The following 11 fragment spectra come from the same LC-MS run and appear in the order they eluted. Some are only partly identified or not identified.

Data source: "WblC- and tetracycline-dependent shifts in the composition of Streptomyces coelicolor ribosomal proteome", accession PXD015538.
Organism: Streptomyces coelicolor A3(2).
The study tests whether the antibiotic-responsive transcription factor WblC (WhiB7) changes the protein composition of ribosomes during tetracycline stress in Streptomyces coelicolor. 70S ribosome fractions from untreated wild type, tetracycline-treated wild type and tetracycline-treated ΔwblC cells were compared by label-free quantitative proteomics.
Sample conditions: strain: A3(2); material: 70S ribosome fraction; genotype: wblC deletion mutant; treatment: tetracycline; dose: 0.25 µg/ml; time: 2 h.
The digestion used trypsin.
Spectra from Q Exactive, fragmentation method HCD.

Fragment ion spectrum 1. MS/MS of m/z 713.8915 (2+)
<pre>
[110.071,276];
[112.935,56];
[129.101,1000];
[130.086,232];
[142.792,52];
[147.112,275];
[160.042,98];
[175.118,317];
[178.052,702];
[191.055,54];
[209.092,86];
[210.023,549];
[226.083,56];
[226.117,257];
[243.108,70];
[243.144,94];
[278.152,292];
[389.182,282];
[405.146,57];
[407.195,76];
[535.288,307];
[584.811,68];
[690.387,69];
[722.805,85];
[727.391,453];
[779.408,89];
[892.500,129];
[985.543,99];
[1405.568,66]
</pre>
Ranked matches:
1) KNQAHTVIKEMK: 99%
Monoisotopic mass: 1425.7762 Da
Precursor error: -5.4 ppm
Backbone bonds with an ion: 7 of 11
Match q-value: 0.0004
Annotation:
<pre>
[110.071,276] imm. H;
[112.935,56] unassigned;
[129.101,1000] y1-18;
[130.086,232] y1-17;
[142.792,52] unassigned;
[147.112,275] y1;
[160.042,98] unassigned;
[175.118,317] unassigned;
[178.052,702] unassigned;
[191.055,54] unassigned;
[209.092,86] unassigned;
[210.023,549] unassigned;
[226.083,56] unassigned;
[226.117,257] b2-17;
[243.108,70] unassigned;
[243.144,94] b2;
[278.152,292] y2;
[389.182,282] y3-18;
[405.146,57] unassigned;
[407.195,76] y3;
[535.288,307] y4;
[584.811,68] unassigned;
[690.387,69] unassigned;
[722.805,85] unassigned;
[727.391,453] unassigned;
[779.408,89] b7;
[892.500,129] b8;
[985.543,99] y8;
[1405.568,66] unassigned
</pre>

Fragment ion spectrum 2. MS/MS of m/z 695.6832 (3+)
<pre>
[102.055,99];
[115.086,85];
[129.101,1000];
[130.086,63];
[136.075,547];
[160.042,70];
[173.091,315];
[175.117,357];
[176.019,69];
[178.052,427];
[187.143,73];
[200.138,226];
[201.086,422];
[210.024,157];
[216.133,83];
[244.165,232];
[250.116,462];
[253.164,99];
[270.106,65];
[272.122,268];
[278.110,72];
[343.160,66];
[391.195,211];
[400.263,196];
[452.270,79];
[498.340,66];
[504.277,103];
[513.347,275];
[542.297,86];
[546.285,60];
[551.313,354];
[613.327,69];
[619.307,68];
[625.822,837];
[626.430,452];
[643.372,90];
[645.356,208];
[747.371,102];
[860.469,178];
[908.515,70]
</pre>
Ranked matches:
1) AEAAAKAEAAADTAEAAEAKPK: 90%
Monoisotopic mass: 2084.0386 Da
Precursor error: -5.2 ppm
Backbone bonds with an ion: 7 of 21
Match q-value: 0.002
Annotation:
<pre>
[102.055,99] imm. E;
[115.086,85] unassigned;
[129.101,1000] y1-18;
[130.086,63] y1-17;
[136.075,547] unassigned;
[160.042,70] unassigned;
[173.091,315] a2;
[175.117,357] unassigned;
[176.019,69] unassigned;
[178.052,427] unassigned;
[187.143,73] unassigned;
[200.138,226] unassigned;
[201.086,422] b2;
[210.024,157] unassigned;
[216.133,83] unassigned;
[244.165,232] y2;
[250.116,462] unassigned;
[253.164,99] unassigned;
[270.106,65] unassigned;
[272.122,268] b3;
[278.110,72] unassigned;
[343.160,66] b4;
[391.195,211] unassigned;
[400.263,196] unassigned;
[452.270,79] unassigned;
[498.340,66] unassigned;
[504.277,103] unassigned;
[513.347,275] unassigned;
[542.297,86] b6;
[546.285,60] unassigned;
[551.313,354] unassigned;
[613.327,69] b7;
[619.307,68] unassigned;
[625.822,837] unassigned;
[626.430,452] unassigned;
[643.372,90] y6;
[645.356,208] unassigned;
[747.371,102] unassigned;
[860.469,178] unassigned;
[908.515,70] unassigned
</pre>

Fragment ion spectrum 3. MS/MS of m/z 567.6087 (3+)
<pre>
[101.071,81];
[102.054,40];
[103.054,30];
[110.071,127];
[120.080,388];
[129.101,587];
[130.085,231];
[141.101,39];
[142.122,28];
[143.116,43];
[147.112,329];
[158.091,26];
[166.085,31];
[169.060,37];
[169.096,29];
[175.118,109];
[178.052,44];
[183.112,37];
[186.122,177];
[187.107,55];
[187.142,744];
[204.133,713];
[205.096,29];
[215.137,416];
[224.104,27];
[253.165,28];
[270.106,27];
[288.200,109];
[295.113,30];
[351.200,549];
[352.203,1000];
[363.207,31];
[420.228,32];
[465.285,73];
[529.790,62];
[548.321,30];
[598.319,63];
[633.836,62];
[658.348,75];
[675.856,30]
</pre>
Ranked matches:
1) EGTM[+15.9949]AHLRMPSGEIR: 90%
Monoisotopic mass: 1699.8134 Da
Precursor error: -5.4 ppm
Backbone bonds with an ion: 6 of 14
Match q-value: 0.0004
Annotation:
<pre>
[101.071,81] unassigned;
[102.054,40] a1;
[103.054,30] unassigned;
[110.071,127] imm. H;
[120.080,388] unassigned;
[129.101,587] unassigned;
[130.085,231] unassigned;
[141.101,39] unassigned;
[142.122,28] unassigned;
[143.116,43] unassigned;
[147.112,329] unassigned;
[158.091,26] y1-17;
[166.085,31] unassigned;
[169.060,37] b2-18;
[169.096,29] unassigned;
[175.118,109] y1;
[178.052,44] unassigned;
[183.112,37] unassigned;
[186.122,177] unassigned;
[187.107,55] unassigned;
[187.142,744] unassigned;
[204.133,713] unassigned;
[205.096,29] unassigned;
[215.137,416] unassigned;
[224.104,27] unassigned;
[253.165,28] unassigned;
[270.106,27] b3-18;
[288.200,109] y2;
[295.113,30] unassigned;
[351.200,549] unassigned;
[352.203,1000] unassigned;
[363.207,31] unassigned;
[420.228,32] unassigned;
[465.285,73] unassigned;
[529.790,62] y9^2+;
[548.321,30] unassigned;
[598.319,63] y10^2+;
[633.836,62] y11^2+;
[658.348,75] y6;
[675.856,30] unassigned
</pre>

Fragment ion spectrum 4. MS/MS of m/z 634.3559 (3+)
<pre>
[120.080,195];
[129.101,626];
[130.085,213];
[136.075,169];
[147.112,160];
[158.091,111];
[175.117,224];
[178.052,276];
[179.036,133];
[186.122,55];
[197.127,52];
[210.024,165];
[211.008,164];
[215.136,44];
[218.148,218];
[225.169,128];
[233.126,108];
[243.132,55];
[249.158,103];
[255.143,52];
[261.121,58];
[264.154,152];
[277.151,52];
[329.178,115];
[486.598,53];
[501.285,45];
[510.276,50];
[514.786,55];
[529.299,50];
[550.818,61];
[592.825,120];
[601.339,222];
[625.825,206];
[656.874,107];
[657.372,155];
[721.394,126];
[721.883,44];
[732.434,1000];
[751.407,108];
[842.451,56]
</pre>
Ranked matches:
1) RVRDLQPYVGKELEAK: 90%
Monoisotopic mass: 1900.0530 Da
Precursor error: -3.8 ppm
Backbone bonds with an ion: 7 of 15
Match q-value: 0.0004
Annotation:
<pre>
[120.080,195] b2-17^2+;
[129.101,626] y1-18;
[130.085,213] y1-17;
[136.075,169] imm. Y;
[147.112,160] y1;
[158.091,111] unassigned;
[175.117,224] unassigned;
[178.052,276] unassigned;
[179.036,133] unassigned;
[186.122,55] unassigned;
[197.127,52] unassigned;
[210.024,165] unassigned;
[211.008,164] unassigned;
[215.136,44] unassigned;
[218.148,218] y2;
[225.169,128] unassigned;
[233.126,108] unassigned;
[243.132,55] unassigned;
[249.158,103] unassigned;
[255.143,52] unassigned;
[261.121,58] unassigned;
[264.154,152] b4^2+;
[277.151,52] unassigned;
[329.178,115] y3-18;
[486.598,53] unassigned;
[501.285,45] unassigned;
[510.276,50] b4-17;
[514.786,55] b8^2+;
[529.299,50] unassigned;
[550.818,61] unassigned;
[592.825,120] b10^2+;
[601.339,222] unassigned;
[625.825,206] unassigned;
[656.874,107] b11^2+;
[657.372,155] b11^2+ M+1;
[721.394,126] b12^2+;
[721.883,44] unassigned;
[732.434,1000] unassigned;
[751.407,108] unassigned;
[842.451,56] b14^2+
</pre>

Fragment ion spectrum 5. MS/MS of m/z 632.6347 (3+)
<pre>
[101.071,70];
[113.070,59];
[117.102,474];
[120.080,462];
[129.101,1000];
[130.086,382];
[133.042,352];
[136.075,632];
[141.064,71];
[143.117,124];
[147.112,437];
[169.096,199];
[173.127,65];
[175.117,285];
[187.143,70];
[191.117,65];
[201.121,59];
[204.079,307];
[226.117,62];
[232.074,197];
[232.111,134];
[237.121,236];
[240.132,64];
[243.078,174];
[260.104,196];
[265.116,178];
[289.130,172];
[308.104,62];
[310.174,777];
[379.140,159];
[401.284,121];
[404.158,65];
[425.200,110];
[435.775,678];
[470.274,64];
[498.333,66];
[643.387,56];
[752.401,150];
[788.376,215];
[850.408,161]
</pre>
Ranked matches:
1) VC[+57.0215]AFC[+57.0215]KDKVTYVDYK: 90%
Monoisotopic mass: 1894.8957 Da
Precursor error: -7.1 ppm
Backbone bonds with an ion: 5 of 14
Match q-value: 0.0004
Annotation:
<pre>
[101.071,70] unassigned;
[113.070,59] unassigned;
[117.102,474] unassigned;
[120.080,462] imm. F;
[129.101,1000] y1-18;
[130.086,382] y1-17;
[133.042,352] imm. C(cam);
[136.075,632] imm. Y;
[141.064,71] unassigned;
[143.117,124] unassigned;
[147.112,437] y1;
[169.096,199] unassigned;
[173.127,65] unassigned;
[175.117,285] unassigned;
[187.143,70] unassigned;
[191.117,65] unassigned;
[201.121,59] unassigned;
[204.079,307] unassigned;
[226.117,62] unassigned;
[232.074,197] unassigned;
[232.111,134] a2;
[237.121,236] unassigned;
[240.132,64] unassigned;
[243.078,174] unassigned;
[260.104,196] b2;
[265.116,178] unassigned;
[289.130,172] unassigned;
[308.104,62] unassigned;
[310.174,777] y2;
[379.140,159] int(C[+57.0215]AF);
[401.284,121] unassigned;
[404.158,65] int(C[+57.0215]KD);
[425.200,110] y3;
[435.775,678] unassigned;
[470.274,64] unassigned;
[498.333,66] unassigned;
[643.387,56] unassigned;
[752.401,150] unassigned;
[788.376,215] y6;
[850.408,161] unassigned
</pre>

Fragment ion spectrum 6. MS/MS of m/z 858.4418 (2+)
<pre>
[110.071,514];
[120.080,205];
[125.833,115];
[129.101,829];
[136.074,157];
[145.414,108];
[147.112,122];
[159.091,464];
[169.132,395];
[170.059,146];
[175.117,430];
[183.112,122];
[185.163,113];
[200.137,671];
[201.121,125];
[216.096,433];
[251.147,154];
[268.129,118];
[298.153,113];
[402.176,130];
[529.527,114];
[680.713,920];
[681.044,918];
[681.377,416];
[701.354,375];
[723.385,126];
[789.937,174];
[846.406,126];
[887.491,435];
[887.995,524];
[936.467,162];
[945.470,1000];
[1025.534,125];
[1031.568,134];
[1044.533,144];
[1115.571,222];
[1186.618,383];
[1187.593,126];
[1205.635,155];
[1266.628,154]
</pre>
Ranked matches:
1) SQWKAAVPTLVAC[+57.0215]ER: 99%
Monoisotopic mass: 1714.8825 Da
Precursor error: -7.8 ppm
Backbone bonds with an ion: 7 of 14
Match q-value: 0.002
Annotation:
<pre>
[110.071,514] unassigned;
[120.080,205] unassigned;
[125.833,115] unassigned;
[129.101,829] unassigned;
[136.074,157] unassigned;
[145.414,108] unassigned;
[147.112,122] unassigned;
[159.091,464] imm. W;
[169.132,395] unassigned;
[170.059,146] unassigned;
[175.117,430] y1;
[183.112,122] unassigned;
[185.163,113] unassigned;
[200.137,671] unassigned;
[201.121,125] unassigned;
[216.096,433] b2;
[251.147,154] unassigned;
[268.129,118] unassigned;
[298.153,113] unassigned;
[402.176,130] b3;
[529.527,114] unassigned;
[680.713,920] unassigned;
[681.044,918] unassigned;
[681.377,416] unassigned;
[701.354,375] unassigned;
[723.385,126] unassigned;
[789.937,174] unassigned;
[846.406,126] unassigned;
[887.491,435] unassigned;
[887.995,524] unassigned;
[936.467,162] unassigned;
[945.470,1000] y8;
[1025.534,125] unassigned;
[1031.568,134] unassigned;
[1044.533,144] y9;
[1115.571,222] y10;
[1186.618,383] y11;
[1187.593,126] unassigned;
[1205.635,155] unassigned;
[1266.628,154] unassigned
</pre>

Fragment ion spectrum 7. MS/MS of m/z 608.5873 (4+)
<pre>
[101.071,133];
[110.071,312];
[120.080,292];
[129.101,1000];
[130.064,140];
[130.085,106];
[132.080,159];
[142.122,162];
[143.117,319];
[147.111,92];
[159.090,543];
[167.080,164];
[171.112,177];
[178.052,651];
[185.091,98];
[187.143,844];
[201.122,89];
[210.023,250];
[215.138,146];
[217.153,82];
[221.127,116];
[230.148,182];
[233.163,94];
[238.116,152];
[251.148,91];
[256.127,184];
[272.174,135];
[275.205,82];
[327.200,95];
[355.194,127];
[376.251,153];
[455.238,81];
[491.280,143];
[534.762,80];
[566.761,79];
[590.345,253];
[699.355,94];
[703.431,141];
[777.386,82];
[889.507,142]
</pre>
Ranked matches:
1) TLGGIREM[+15.9949]SKVPSAVWIVDTKK: 90%
Monoisotopic mass: 2430.3305 Da
Precursor error: -4.3 ppm
Backbone bonds with an ion: 8 of 21
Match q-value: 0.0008
Annotation:
<pre>
[101.071,133] unassigned;
[110.071,312] unassigned;
[120.080,292] unassigned;
[129.101,1000] y1-18;
[130.064,140] unassigned;
[130.085,106] y1-17;
[132.080,159] unassigned;
[142.122,162] unassigned;
[143.117,319] unassigned;
[147.111,92] y1;
[159.090,543] imm. W;
[167.080,164] unassigned;
[171.112,177] unassigned;
[178.052,651] unassigned;
[185.091,98] unassigned;
[187.143,844] a2;
[201.122,89] unassigned;
[210.023,250] unassigned;
[215.138,146] b2;
[217.153,82] unassigned;
[221.127,116] unassigned;
[230.148,182] unassigned;
[233.163,94] unassigned;
[238.116,152] int(PSA-18);
[251.148,91] unassigned;
[256.127,184] int(PSA);
[272.174,135] unassigned;
[275.205,82] y2;
[327.200,95] unassigned;
[355.194,127] b7-18^2+;
[376.251,153] y3;
[455.238,81] unassigned;
[491.280,143] y4;
[534.762,80] unassigned;
[566.761,79] unassigned;
[590.345,253] y5;
[699.355,94] unassigned;
[703.431,141] y6;
[777.386,82] unassigned;
[889.507,142] y7
</pre>

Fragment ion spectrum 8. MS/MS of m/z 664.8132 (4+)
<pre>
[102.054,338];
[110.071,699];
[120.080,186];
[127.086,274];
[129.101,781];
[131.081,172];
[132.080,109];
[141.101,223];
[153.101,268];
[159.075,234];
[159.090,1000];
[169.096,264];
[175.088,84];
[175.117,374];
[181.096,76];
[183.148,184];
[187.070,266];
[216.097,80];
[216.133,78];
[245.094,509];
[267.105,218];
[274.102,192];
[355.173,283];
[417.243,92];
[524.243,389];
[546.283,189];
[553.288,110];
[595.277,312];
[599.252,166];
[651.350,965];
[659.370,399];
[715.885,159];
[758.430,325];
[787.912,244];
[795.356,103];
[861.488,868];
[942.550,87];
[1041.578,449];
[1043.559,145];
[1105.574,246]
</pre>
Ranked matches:
1) SAVHEAAEESGEPAWPM[+15.9949]PLPEHLR: 90%
Monoisotopic mass: 2655.2388 Da
Precursor error: -5.7 ppm
Backbone bonds with an ion: 9 of 23
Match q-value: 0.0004
Annotation:
<pre>
[102.054,338] imm. E;
[110.071,699] imm. H;
[120.080,186] unassigned;
[127.086,274] unassigned;
[129.101,781] unassigned;
[131.081,172] a2;
[132.080,109] unassigned;
[141.101,223] int(PA-28);
[153.101,268] unassigned;
[159.075,234] b2;
[159.090,1000] imm. W;
[169.096,264] int(PA);
[175.088,84] unassigned;
[175.117,374] y1;
[181.096,76] unassigned;
[183.148,184] unassigned;
[187.070,266] int(GE);
[216.097,80] unassigned;
[216.133,78] unassigned;
[245.094,509] int(PM[+15.9949]);
[267.105,218] int(HE);
[274.102,192] int(ESG);
[355.173,283] int(PAW);
[417.243,92] unassigned;
[524.243,389] b5;
[546.283,189] unassigned;
[553.288,110] y9^2+;
[595.277,312] b6;
[599.252,166] b12^2+;
[651.350,965] y5;
[659.370,399] unassigned;
[715.885,159] unassigned;
[758.430,325] unassigned;
[787.912,244] unassigned;
[795.356,103] b8;
[861.488,868] y7;
[942.550,87] unassigned;
[1041.578,449] y9-64;
[1043.559,145] unassigned;
[1105.574,246] y9
</pre>
Likely also present: ASKTNMKTGEALVIELER, 3+, precursor 664.02. Ions: 417.243 = y3; 546.283 = y4; 659.370 = y5; 758.430 = y6; 942.550 = y8

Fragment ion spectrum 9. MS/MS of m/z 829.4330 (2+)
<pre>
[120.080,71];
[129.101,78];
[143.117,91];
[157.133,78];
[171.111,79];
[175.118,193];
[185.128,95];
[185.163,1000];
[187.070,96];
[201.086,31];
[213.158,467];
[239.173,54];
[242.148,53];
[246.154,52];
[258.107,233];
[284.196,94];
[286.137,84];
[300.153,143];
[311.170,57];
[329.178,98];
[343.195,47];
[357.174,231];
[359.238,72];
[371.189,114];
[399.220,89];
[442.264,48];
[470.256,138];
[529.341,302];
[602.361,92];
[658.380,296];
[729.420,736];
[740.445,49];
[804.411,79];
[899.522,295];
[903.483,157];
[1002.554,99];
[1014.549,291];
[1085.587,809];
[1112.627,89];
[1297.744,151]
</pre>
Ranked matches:
1) ALENDLVVSDLQVSR: 90%
Monoisotopic mass: 1656.8683 Da
Precursor error: -10.1 ppm
Backbone bonds with an ion: 6 of 14
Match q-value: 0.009
Annotation:
<pre>
[120.080,71] unassigned;
[129.101,78] unassigned;
[143.117,91] unassigned;
[157.133,78] a2;
[171.111,79] unassigned;
[175.118,193] y1;
[185.128,95] b2;
[185.163,1000] unassigned;
[187.070,96] unassigned;
[201.086,31] unassigned;
[213.158,467] unassigned;
[239.173,54] unassigned;
[242.148,53] unassigned;
[246.154,52] unassigned;
[258.107,233] unassigned;
[284.196,94] unassigned;
[286.137,84] unassigned;
[300.153,143] unassigned;
[311.170,57] unassigned;
[329.178,98] unassigned;
[343.195,47] unassigned;
[357.174,231] unassigned;
[359.238,72] unassigned;
[371.189,114] unassigned;
[399.220,89] unassigned;
[442.264,48] unassigned;
[470.256,138] unassigned;
[529.341,302] unassigned;
[602.361,92] y5;
[658.380,296] unassigned;
[729.420,736] unassigned;
[740.445,49] unassigned;
[804.411,79] y7;
[899.522,295] unassigned;
[903.483,157] y8;
[1002.554,99] y9;
[1014.549,291] unassigned;
[1085.587,809] unassigned;
[1112.627,89] unassigned;
[1297.744,151] unassigned
</pre>

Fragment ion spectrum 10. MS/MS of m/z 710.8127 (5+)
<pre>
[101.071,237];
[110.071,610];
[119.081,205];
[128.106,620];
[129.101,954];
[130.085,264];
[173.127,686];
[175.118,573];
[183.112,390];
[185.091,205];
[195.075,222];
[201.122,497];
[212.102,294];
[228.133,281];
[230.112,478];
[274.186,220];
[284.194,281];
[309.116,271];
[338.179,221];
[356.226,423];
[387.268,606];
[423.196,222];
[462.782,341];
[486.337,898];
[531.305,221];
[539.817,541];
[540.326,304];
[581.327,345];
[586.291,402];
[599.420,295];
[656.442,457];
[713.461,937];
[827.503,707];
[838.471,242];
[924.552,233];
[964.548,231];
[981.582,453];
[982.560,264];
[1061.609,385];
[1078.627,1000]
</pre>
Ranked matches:
1) VTTQNLTVHAVDAEKGLLLIKGAVPGPNGGLVLVR: 90%
Monoisotopic mass: 3549.0406 Da
Precursor error: -3.8 ppm
Backbone bonds with an ion: 12 of 34
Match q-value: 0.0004
Annotation:
<pre>
[101.071,237] imm. Q;
[110.071,610] imm. H;
[119.081,205] unassigned;
[128.106,620] unassigned;
[129.101,954] unassigned;
[130.085,264] unassigned;
[173.127,686] a2;
[175.118,573] y1;
[183.112,390] b2-18;
[185.091,205] unassigned;
[195.075,222] unassigned;
[201.122,497] b2;
[212.102,294] int(PN);
[228.133,281] int(NL);
[230.112,478] int(TQ);
[274.186,220] y2;
[284.194,281] int(GLL);
[309.116,271] unassigned;
[338.179,221] int(TVH);
[356.226,423] int(KGAV);
[387.268,606] y3;
[423.196,222] int(HAVD);
[462.782,341] y9^2+;
[486.337,898] y4;
[531.305,221] y11-17^2+;
[539.817,541] y11^2+;
[540.326,304] unassigned;
[581.327,345] unassigned;
[586.291,402] unassigned;
[599.420,295] y5;
[656.442,457] y6;
[713.461,937] y7;
[827.503,707] y8;
[838.471,242] unassigned;
[924.552,233] y9;
[964.548,231] y10-17;
[981.582,453] y10;
[982.560,264] unassigned;
[1061.609,385] y11-17;
[1078.627,1000] y11
</pre>

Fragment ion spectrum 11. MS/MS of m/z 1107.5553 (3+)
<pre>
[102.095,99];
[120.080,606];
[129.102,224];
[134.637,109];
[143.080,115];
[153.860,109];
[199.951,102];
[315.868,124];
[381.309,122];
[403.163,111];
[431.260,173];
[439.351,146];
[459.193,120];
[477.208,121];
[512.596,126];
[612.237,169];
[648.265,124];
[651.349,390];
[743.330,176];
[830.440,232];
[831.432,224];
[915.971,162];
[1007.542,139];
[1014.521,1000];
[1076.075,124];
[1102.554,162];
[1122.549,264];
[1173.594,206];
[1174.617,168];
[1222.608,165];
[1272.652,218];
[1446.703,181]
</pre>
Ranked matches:
1) STFNNTIVSITDPTGNVISWASAGHVGFKGSR: 60%
Annotation:
<pre>
[102.095,99] unassigned;
[120.080,606] imm. F;
[129.102,224] unassigned;
[134.637,109] unassigned;
[143.080,115] unassigned;
[153.860,109] unassigned;
[199.951,102] unassigned;
[315.868,124] unassigned;
[381.309,122] unassigned;
[403.163,111] unassigned;
[431.260,173] unassigned;
[439.351,146] unassigned;
[459.193,120] unassigned;
[477.208,121] unassigned;
[512.596,126] unassigned;
[612.237,169] unassigned;
[648.265,124] b6-17;
[651.349,390] y6;
[743.330,176] unassigned;
[830.440,232] unassigned;
[831.432,224] unassigned;
[915.971,162] unassigned;
[1007.542,139] unassigned;
[1014.521,1000] y20^2+;
[1076.075,124] unassigned;
[1102.554,162] y11;
[1122.549,264] y22^2+;
[1173.594,206] y12;
[1174.617,168] unassigned;
[1222.608,165] y24^2+;
[1272.652,218] unassigned;
[1446.703,181] y14
</pre>